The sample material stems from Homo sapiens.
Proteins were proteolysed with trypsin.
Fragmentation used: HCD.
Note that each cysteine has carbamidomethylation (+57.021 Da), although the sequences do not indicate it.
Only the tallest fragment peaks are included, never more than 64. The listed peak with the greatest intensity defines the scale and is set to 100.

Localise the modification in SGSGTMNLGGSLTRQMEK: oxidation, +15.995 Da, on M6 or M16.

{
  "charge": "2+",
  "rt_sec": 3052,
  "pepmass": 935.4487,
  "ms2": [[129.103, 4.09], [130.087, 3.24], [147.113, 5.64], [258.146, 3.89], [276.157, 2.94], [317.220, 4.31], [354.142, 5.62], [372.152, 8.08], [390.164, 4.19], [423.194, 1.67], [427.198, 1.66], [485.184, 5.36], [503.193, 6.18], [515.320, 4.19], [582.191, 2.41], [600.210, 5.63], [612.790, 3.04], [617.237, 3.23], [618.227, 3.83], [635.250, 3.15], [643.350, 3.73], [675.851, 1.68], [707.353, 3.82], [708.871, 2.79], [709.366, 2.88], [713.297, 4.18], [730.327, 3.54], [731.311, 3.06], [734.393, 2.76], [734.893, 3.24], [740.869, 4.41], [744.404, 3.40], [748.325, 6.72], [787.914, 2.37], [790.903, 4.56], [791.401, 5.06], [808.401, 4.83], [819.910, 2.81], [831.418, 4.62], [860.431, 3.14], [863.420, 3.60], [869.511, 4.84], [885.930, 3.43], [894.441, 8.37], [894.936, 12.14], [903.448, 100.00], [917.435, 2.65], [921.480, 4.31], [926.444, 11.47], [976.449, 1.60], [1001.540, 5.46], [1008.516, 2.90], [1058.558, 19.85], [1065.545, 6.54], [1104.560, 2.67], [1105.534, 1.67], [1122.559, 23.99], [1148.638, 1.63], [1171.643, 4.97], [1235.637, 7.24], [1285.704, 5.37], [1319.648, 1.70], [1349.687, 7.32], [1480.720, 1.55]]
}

The site that agrees with y10 at 1122.559, y11 at 1235.637 and y12 at 1349.687 is M16 and not M6. The modified site is M16, giving SGSGTMNLGGSLTRQM[Oxidation]EK.

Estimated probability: 99%
Fragment assignments:
903.448  parent-64(2+)
1122.559  y10
1058.558  y10-64
926.444  parent-18(2+)
372.152  b5-18
1349.687  y12
1235.637  y11
748.325  b8
1065.545  y9
503.193  b6-18
147.113  y1
1001.540  y9-64
791.401  y14(2+)
1171.643  y11-64
808.401  y6
831.418  y16-64(2+)
740.869  y13(2+)
921.480  y7
390.164  b5
129.103  y1-18
258.146  y2-18
618.227  b7-17
707.353  y5
643.350  y5-64
863.420  y16(2+)
730.327  b8-18
744.404  y6-64
130.087  y1-17
617.237  b7-18
635.250  b7
731.311  b8-17
276.157  y2
1008.516  y8
709.366  y13-64(2+) 13C
819.910  y15(2+)
708.871  y13-64(2+)
1104.560  y10-18
1319.648  b14
1105.534  y10-17
423.194  y3
1480.720  y13